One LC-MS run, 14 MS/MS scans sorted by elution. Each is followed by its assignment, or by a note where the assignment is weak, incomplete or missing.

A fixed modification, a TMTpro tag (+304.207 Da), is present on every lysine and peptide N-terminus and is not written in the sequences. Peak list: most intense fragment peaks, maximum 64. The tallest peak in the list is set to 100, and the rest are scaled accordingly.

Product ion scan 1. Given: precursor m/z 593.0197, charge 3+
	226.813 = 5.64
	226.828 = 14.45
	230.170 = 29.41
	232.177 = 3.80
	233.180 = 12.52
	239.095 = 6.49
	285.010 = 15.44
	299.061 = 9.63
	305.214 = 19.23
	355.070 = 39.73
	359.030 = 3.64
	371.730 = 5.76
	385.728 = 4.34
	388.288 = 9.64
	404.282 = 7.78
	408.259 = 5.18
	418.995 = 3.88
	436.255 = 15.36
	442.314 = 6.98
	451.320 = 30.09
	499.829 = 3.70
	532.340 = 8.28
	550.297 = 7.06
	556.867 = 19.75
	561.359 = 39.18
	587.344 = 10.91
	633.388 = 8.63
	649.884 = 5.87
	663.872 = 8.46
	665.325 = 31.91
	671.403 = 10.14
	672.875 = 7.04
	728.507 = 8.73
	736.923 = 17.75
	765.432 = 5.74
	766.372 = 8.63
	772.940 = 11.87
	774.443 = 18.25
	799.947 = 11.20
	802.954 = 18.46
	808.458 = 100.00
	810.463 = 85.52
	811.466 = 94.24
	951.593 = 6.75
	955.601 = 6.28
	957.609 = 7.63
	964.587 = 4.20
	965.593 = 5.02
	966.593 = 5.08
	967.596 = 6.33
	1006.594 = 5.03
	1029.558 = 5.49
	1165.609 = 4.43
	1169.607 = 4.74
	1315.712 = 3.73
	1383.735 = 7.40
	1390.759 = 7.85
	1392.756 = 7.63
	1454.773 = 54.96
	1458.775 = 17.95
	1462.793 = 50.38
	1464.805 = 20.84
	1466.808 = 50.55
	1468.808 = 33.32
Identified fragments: 305.214 -> cleaved tag, 408.259 -> a1, 436.255 -> b1, 442.314 -> y2++, 451.320 -> y1, 550.297 -> b2, 556.867 -> y4++, 587.344 -> precursor-NH3+++, 663.872 -> b6++, 665.325 -> b3, 671.403 -> y6++, 766.372 -> b4
Match: MNDTQKK
Chance of being right: 90%
Cleavages seen: 6 of 6
From protein: Cytidine deaminase (cdd, Q6MKE7)

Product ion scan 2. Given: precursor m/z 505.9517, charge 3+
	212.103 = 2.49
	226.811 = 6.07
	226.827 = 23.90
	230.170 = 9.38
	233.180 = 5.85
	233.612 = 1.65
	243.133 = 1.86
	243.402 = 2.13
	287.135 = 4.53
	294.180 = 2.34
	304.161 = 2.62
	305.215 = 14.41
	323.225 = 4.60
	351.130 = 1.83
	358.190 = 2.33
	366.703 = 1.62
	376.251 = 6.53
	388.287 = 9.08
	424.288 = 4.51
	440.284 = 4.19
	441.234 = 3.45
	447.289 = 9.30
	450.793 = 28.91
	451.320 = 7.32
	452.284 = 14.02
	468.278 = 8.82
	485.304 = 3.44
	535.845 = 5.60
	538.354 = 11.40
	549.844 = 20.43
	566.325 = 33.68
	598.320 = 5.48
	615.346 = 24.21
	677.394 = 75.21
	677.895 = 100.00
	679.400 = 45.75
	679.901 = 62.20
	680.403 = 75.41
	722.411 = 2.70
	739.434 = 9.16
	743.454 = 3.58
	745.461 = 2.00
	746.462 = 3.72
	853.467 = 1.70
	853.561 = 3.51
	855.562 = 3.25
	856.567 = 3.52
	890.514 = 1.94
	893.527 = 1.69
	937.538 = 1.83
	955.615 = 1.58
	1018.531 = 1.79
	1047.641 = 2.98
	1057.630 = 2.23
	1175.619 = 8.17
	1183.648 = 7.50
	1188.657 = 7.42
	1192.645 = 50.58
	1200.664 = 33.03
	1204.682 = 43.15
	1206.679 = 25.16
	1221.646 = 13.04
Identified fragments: 305.215 -> cleaved tag, 424.288 -> a1, 451.320 -> y1, 452.284 -> b1, 538.354 -> y2, 566.325 -> b2, 722.411 -> y4-NH3, 739.434 -> y4, 853.467 -> y5
Match: FNPNSNSK
Chance of being right: 90%
Cleavages seen: 6 of 7
From protein: 3-oxoacyl-(Acyl carrier protein) reductase (fabG, Q6MR20)

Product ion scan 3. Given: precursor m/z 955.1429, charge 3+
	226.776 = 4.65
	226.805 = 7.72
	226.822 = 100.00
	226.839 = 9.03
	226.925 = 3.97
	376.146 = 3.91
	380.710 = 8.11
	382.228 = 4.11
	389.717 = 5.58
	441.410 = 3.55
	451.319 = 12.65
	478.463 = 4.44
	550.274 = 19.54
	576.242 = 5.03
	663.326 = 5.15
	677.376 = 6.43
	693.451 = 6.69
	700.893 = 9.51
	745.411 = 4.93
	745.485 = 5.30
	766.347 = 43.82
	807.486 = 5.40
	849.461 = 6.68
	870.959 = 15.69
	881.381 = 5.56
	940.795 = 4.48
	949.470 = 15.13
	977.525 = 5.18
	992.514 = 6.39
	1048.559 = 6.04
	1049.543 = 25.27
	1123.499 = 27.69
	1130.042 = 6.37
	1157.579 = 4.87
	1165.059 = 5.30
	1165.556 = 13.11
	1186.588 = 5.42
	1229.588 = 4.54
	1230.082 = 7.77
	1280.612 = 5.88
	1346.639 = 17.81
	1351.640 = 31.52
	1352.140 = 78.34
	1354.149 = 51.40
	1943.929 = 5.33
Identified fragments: 550.274 -> y5, 677.376 -> b4, 700.893 -> b11++, 766.347 -> y7, 849.461 -> b6, 870.959 -> b14++, 881.381 -> y8, 949.470 -> precursor-NH3+++, 977.525 -> b7, 1048.559 -> b8, 1049.543 -> b17++, 1123.499 -> y10, 1157.579 -> b19++, 1165.059 -> y22++, 1165.556 -> y22++ M+1, 1229.588 -> y23++, 1230.082 -> y23++ M+1
Match: TEAATAQAPVRQPDIEDSEGFNGR
Chance of being right: 90%
Cleavages seen: 11 of 23
From protein: DUF3108 domain-containing protein (Bd1501, Q6MMX2)

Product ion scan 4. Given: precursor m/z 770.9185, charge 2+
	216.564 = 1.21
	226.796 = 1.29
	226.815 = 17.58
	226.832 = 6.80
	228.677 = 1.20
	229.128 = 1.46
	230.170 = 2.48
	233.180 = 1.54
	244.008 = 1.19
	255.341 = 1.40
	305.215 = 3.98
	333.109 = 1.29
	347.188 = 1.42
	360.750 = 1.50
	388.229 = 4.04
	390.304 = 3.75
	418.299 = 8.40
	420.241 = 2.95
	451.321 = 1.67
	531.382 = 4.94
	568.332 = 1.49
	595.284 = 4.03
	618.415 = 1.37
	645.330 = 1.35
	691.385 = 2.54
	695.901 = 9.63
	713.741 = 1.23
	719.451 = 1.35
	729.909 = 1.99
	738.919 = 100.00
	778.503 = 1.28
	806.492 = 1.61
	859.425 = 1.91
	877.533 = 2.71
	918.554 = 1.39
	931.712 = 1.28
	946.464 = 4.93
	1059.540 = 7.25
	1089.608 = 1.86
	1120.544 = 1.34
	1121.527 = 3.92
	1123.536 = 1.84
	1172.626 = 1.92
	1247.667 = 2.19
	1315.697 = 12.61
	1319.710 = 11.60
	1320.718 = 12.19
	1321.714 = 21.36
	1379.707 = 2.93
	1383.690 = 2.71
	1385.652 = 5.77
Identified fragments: 229.128 -> y2-NH3, 305.215 -> cleaved tag, 388.229 -> y4, 390.304 -> a1, 418.299 -> b1, 531.382 -> b2, 618.415 -> b3, 719.451 -> b4, 738.919 -> precursor-CH4SO++, 778.503 -> a5, 806.492 -> b5, 859.425 -> y9-CH4SO, 877.533 -> b6, 1059.540 -> y11-CH4SO, 1089.608 -> b8-CH4SO, 1123.536 -> y11
Match: LLSTSAM[+15.9949]EAAAR
Chance of being right: 90%
Cleavages seen: 7 of 11
From protein: Methyl-accepting chemotaxis protein (trg, Q6MJZ4)

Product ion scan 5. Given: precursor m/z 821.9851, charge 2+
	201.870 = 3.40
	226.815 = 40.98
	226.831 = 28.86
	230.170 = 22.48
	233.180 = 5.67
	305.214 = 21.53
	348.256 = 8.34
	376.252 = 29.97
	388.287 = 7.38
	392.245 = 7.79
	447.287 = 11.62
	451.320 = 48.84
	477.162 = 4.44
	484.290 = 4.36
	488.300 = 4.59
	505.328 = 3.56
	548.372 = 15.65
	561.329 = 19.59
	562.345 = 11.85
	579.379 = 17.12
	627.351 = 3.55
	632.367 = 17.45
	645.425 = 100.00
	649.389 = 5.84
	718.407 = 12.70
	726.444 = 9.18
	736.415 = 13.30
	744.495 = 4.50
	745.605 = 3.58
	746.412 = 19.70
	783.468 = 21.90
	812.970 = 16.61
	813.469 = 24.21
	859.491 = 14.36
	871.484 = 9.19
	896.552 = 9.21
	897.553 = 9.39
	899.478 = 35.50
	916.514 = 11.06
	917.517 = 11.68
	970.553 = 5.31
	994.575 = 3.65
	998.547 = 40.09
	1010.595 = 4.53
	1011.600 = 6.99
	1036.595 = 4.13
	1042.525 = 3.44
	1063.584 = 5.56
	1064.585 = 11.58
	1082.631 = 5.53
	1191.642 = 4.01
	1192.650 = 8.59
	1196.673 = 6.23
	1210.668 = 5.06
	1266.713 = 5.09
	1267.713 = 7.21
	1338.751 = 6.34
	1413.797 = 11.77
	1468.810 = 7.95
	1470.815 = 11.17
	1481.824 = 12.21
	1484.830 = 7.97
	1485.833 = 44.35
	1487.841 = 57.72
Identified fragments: 305.214 -> cleaved tag, 392.245 -> b1, 451.320 -> y1, 505.328 -> b2, 548.372 -> y2, 562.345 -> b3, 645.425 -> y3, 649.389 -> b4, 718.407 -> b5-H2O, 736.415 -> b5, 744.495 -> y4, 813.469 -> precursor-NH3++, 871.484 -> a6, 899.478 -> b6, 970.553 -> a7, 998.547 -> b7, 1064.585 -> y7-NH3, 1192.650 -> b9
Match: SLGSSYVPPK
Chance of being right: 99%
Cleavages seen: 9 of 9
From protein: histidine kinase (Bd3750, Q6MH15)
Probably mixed in: AANANLGFQK, charge 2, m/z 821.48; its peaks: 447.287 -> b2, 561.329 -> b3, 579.379 -> y2, 632.367 -> b4, 726.444 -> y3, 746.412 -> b5, 783.468 -> y4, 859.491 -> b6, 896.552 -> y5, 916.514 -> b7, 1010.595 -> y6, 1063.584 -> b8, 1191.642 -> b9, 1266.713 -> y9

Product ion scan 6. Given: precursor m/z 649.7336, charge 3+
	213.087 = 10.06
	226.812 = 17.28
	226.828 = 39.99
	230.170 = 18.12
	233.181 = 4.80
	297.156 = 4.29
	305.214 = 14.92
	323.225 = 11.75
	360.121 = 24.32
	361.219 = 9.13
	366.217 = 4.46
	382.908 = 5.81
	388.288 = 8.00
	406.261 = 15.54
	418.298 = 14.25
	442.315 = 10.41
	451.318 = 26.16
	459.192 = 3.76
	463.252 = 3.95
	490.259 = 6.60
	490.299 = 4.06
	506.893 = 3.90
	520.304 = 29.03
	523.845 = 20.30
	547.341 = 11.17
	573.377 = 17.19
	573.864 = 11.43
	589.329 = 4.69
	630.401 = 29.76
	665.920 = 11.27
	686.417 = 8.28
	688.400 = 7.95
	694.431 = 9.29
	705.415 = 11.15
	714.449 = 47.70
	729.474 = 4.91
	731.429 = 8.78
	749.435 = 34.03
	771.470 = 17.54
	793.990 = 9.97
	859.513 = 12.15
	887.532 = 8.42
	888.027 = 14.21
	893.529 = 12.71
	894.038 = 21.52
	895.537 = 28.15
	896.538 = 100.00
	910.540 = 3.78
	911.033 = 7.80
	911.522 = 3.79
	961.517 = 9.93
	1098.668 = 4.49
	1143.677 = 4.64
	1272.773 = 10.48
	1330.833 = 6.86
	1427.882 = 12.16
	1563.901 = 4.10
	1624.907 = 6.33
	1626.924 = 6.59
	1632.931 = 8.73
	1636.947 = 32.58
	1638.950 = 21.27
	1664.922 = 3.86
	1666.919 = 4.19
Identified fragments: 305.214 -> cleaved tag, 361.219 -> y3, 406.261 -> b1, 490.259 -> y4, 520.304 -> b2, 573.864 -> b5++, 589.329 -> y5, 630.401 -> b6++, 665.920 -> y9++, 688.400 -> y6, 714.449 -> y10++, 729.474 -> b8++, 771.470 -> y11++, 793.990 -> b9++, 1330.833 -> y9, 1427.882 -> y10
Match: TNPPKIVVEVSR
Chance of being right: 99%
Cleavages seen: 8 of 11
From protein: Uncharacterized protein (Bd2212, Q6ML11)

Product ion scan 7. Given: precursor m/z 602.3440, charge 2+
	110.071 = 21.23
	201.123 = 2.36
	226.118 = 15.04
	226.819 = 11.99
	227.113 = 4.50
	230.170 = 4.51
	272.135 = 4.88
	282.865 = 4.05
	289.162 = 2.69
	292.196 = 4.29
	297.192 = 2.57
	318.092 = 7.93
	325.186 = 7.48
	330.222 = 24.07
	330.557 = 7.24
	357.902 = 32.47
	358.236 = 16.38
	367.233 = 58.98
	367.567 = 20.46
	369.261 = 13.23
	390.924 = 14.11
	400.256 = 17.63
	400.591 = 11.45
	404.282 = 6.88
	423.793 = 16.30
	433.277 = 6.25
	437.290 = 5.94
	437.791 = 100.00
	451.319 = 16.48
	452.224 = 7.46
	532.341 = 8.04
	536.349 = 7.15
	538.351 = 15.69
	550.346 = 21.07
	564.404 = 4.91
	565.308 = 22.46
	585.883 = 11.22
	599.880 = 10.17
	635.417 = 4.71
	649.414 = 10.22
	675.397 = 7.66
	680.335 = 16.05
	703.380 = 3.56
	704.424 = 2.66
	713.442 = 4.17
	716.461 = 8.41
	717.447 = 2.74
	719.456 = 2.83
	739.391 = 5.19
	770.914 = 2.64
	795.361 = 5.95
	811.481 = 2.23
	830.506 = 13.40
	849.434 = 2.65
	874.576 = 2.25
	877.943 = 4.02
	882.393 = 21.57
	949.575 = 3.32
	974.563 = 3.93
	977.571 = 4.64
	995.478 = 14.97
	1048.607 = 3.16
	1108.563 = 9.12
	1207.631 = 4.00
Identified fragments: 110.071 -> imm(H), 227.113 -> y2, 404.282 -> b1, 532.341 -> b2, 716.461 -> b4, 830.506 -> b5, 949.575 -> a6, 977.571 -> b6, 1048.607 -> b7
Match: VQAINFAH
Chance of being right: 90%
Cleavages seen: 6 of 7
From protein: Uncharacterized protein (Bd1240, Q6MNK8)
Probably mixed in: KHPQVVIISDDIYNR, charge 4, m/z 602.10; its peaks: 289.162 -> y2, 452.224 -> y3, 565.308 -> y4, 680.335 -> y5, 795.361 -> y6, 874.576 -> b2, 882.393 -> y7, 995.478 -> y8, 1108.563 -> y9, 1207.631 -> y10

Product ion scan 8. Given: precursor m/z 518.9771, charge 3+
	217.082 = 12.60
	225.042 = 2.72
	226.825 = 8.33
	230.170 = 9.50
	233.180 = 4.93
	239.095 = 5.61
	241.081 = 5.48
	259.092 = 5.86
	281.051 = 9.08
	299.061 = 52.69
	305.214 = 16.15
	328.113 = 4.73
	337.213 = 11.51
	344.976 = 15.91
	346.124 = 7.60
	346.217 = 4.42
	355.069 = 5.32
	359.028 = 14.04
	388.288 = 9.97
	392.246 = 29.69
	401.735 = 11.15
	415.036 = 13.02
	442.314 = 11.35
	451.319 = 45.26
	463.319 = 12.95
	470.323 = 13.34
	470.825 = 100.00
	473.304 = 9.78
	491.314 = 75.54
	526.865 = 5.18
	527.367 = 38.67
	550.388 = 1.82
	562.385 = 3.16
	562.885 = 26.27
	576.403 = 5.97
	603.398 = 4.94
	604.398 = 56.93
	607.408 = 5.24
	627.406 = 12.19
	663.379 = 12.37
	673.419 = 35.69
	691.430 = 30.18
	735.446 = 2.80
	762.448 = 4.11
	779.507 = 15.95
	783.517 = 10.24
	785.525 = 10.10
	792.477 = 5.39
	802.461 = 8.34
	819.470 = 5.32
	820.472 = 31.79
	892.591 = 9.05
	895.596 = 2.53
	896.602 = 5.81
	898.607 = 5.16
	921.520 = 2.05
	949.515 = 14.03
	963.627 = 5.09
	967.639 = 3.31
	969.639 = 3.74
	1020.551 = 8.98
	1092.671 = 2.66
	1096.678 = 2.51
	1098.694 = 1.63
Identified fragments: 305.214 -> cleaved tag, 451.319 -> y1, 550.388 -> y2, 607.408 -> y3, 663.379 -> b4, 762.448 -> b5, 819.470 -> b6
Match: MIGGVGEGVK
Chance of being right: 90%
Cleavages seen: 6 of 9
From protein: Probable acyl-CoA dehydrogenase (Bd2924, Q6MJ59)
Probably mixed in: SVLSEEALGKK, charge 4, m/z 519.07; its peaks: 491.314 -> b2, 604.398 -> b3, 691.430 -> b4, 820.472 -> b5, 949.515 -> b6, 1020.551 -> b7

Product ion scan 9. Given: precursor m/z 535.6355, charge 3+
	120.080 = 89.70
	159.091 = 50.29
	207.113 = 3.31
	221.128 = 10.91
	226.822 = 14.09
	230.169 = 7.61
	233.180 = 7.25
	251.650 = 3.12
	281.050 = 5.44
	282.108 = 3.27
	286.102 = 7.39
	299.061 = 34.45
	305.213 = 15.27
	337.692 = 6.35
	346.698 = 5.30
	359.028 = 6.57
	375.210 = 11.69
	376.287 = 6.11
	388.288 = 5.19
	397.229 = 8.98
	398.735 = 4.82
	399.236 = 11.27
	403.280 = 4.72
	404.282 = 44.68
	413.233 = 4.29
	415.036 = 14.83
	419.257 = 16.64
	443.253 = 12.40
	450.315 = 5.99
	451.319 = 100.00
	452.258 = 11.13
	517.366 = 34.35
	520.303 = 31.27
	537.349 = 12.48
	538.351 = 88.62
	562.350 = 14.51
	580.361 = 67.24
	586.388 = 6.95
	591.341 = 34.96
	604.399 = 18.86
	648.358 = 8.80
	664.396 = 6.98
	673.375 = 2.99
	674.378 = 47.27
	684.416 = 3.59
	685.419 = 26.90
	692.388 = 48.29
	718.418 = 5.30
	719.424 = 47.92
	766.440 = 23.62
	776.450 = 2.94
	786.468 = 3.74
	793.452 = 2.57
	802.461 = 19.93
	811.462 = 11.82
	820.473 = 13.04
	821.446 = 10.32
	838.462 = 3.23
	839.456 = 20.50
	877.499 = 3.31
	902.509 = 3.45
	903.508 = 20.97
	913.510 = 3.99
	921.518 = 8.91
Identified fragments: 120.080 -> imm(F), 159.091 -> imm(W), 305.213 -> cleaved tag, 375.210 -> y3-NH3++, 419.257 -> b1, 451.319 -> y1, 520.303 -> b2, 562.350 -> y2-H2O, 580.361 -> y2, 591.341 -> b3, 664.396 -> a4, 674.378 -> b4-H2O, 692.388 -> b4, 766.440 -> y3, 811.462 -> a5, 821.446 -> b5-H2O, 839.456 -> b5, 913.510 -> y4
Match: NTATFWEK
Chance of being right: 99%
Cleavages seen: 7 of 7
From protein: DUF3108 domain-containing protein (Bd1501, Q6MMX2)

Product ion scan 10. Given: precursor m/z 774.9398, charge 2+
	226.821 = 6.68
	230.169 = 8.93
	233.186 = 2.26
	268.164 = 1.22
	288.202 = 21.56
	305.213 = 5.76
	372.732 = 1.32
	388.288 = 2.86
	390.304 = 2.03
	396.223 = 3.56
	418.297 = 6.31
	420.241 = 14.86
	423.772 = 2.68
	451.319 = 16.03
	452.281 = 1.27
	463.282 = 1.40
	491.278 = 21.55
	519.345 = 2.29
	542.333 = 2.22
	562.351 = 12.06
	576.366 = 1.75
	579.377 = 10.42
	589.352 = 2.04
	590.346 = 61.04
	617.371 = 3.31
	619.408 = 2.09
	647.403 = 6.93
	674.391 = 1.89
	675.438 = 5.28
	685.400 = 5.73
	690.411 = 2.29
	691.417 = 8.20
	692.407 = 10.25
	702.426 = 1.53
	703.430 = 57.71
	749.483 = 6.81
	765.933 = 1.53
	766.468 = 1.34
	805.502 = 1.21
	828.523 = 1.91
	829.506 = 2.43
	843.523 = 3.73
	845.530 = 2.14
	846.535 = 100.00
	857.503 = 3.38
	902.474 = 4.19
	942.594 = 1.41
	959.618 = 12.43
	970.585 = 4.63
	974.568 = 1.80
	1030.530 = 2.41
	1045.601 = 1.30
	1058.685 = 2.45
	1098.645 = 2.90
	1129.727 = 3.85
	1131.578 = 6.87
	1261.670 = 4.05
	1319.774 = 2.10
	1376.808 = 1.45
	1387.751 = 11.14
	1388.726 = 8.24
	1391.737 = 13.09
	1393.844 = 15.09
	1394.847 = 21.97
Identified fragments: 288.202 -> y2, 305.213 -> cleaved tag, 390.304 -> a1, 418.297 -> b1, 519.345 -> b2, 576.366 -> b3, 619.408 -> a4, 647.403 -> b4, 765.933 -> precursor-H2O++, 843.523 -> b6, 902.474 -> y8, 974.568 -> b7, 1030.530 -> y10, 1045.601 -> b8, 1131.578 -> y11, 1261.670 -> b10
Match: LTGAPVMATDLR
Chance of being right: 90%
Cleavages seen: 8 of 11
From protein: UDP-N-acetylglucosamine 1-carboxyvinyltransferase (murA, Q6MRK7)
Probably mixed in: DAVIPGLQK, charge 2, m/z 774.98; its peaks: 451.319 -> y1, 491.278 -> b2, 579.377 -> y2, 590.346 -> b3, 703.430 -> b4, 749.483 -> y4, 846.535 -> y5, 857.503 -> b6, 959.618 -> y6, 970.585 -> b7, 1058.685 -> y7, 1098.645 -> b8, 1129.727 -> y8

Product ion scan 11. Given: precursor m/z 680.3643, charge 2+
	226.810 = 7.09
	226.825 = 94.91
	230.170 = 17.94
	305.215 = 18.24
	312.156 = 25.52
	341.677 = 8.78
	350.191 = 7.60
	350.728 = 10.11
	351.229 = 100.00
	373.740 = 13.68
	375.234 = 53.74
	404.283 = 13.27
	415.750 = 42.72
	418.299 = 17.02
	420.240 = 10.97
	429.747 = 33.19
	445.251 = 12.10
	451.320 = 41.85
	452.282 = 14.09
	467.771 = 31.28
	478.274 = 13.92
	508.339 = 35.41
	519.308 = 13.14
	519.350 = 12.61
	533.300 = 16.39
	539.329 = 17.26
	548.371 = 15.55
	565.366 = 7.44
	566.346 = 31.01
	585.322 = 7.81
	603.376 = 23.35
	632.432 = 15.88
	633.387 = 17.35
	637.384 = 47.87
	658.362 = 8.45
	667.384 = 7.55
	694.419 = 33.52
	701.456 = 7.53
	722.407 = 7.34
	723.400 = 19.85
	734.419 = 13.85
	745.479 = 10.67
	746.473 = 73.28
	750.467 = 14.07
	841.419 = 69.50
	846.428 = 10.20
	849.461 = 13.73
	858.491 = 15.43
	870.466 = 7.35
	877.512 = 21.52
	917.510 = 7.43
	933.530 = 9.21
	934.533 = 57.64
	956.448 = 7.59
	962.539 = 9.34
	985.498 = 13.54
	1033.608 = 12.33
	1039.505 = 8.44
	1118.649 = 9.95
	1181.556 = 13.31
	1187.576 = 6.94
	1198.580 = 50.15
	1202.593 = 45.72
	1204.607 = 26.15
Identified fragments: 305.215 -> cleaved tag, 375.234 -> y3, 404.283 -> b1, 519.308 -> b2, 723.400 -> b4, 841.419 -> y7, 870.466 -> b5, 956.448 -> y8, 985.498 -> b6
Match: VDGFFDSLR
Chance of being right: 90%
Cleavages seen: 5 of 8
From protein: D-ribose periplasmic binding protein (rbsB, Q6MLD7)

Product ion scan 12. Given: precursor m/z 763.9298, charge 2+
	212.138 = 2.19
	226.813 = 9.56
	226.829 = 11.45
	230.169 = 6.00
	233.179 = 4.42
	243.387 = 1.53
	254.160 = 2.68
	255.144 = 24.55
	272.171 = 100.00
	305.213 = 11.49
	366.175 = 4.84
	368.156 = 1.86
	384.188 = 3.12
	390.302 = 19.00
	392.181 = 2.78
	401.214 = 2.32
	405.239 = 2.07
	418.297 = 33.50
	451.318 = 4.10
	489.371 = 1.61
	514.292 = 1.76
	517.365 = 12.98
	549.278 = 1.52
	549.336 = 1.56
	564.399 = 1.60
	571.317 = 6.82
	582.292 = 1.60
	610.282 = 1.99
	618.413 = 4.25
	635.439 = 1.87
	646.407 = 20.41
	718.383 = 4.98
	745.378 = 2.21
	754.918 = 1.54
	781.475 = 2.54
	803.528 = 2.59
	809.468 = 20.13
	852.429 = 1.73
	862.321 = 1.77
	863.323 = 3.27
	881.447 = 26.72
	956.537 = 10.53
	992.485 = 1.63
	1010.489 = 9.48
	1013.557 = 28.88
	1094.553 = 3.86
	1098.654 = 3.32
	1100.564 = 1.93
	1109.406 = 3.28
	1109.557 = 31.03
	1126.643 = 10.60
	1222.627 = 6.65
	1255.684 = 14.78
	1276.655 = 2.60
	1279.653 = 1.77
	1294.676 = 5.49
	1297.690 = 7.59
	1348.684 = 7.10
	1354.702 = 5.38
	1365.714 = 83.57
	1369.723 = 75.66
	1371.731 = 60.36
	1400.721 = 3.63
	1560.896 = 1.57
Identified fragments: 254.160 -> y2-H2O, 255.144 -> y2-NH3, 272.171 -> y2, 305.213 -> cleaved tag, 368.156 -> internal YFG, 384.188 -> y3-NH3, 390.302 -> a1, 392.181 -> internal VEY, 401.214 -> y3, 418.297 -> b1, 489.371 -> a2, 514.292 -> y4, 517.365 -> b2, 571.317 -> y5, 618.413 -> a3, 646.407 -> b3, 718.383 -> y6, 754.918 -> precursor-H2O++, 781.475 -> a4, 809.468 -> b4, 881.447 -> y7, 956.537 -> b5, 992.485 -> y8-H2O, 1010.489 -> y8, 1013.557 -> b6, 1109.557 -> y9, 1126.643 -> b7, 1255.684 -> b8
Match: IVEYFGIEPR
Chance of being right: 99%
Cleavages seen: 8 of 9

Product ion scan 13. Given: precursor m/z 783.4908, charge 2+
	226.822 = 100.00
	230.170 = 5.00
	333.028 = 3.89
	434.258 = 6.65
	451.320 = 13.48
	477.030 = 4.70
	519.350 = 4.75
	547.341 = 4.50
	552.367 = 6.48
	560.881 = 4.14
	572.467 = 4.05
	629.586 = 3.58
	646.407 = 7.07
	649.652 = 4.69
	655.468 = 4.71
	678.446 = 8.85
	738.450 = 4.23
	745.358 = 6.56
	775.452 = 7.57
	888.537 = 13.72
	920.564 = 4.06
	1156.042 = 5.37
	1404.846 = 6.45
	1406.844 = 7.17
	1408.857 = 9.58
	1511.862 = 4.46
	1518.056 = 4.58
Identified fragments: 434.258 -> b1, 451.320 -> y1, 519.350 -> a2, 547.341 -> b2, 646.407 -> b3, 678.446 -> y3, 775.452 -> b4, 888.537 -> b5
Match: ELVELLNK
Chance of being right: 70%
Other contenders: ELVEILNK 30%

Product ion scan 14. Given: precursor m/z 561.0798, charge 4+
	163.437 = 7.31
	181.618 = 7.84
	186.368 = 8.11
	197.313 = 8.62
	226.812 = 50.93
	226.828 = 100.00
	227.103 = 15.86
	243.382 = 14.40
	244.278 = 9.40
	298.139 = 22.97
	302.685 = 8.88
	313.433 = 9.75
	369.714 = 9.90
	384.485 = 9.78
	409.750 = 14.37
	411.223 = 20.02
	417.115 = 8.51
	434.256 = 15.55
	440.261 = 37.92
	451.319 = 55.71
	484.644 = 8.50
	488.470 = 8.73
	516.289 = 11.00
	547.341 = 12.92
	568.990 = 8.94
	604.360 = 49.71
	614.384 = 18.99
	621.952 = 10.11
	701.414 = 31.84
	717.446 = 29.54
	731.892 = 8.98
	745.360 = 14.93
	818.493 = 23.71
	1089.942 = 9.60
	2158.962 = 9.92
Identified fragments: 298.139 -> internal PEA, 411.223 -> internal PEAL, 434.256 -> b1, 451.319 -> y1, 547.341 -> b2, 604.360 -> b3, 614.384 -> y2, 701.414 -> y3, 717.446 -> b4, 818.493 -> b5
Match: ELGITPEALIAQSYK
Chance of being right: 99%
Cleavages seen: 8 of 14
From protein: Methionine--tRNA ligase (metG, Q6MMA3)

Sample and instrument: The analysed material came from Bdellovibrio bacteriovorus HD100. Recorded for this sample: strain: HD100 and K-12 MG1655; material: cell pellet; genotype: wild type; medium: Ca/HEPES buffer. Digestion protease: trypsin. These spectra were measured on Orbitrap Fusion Lumos.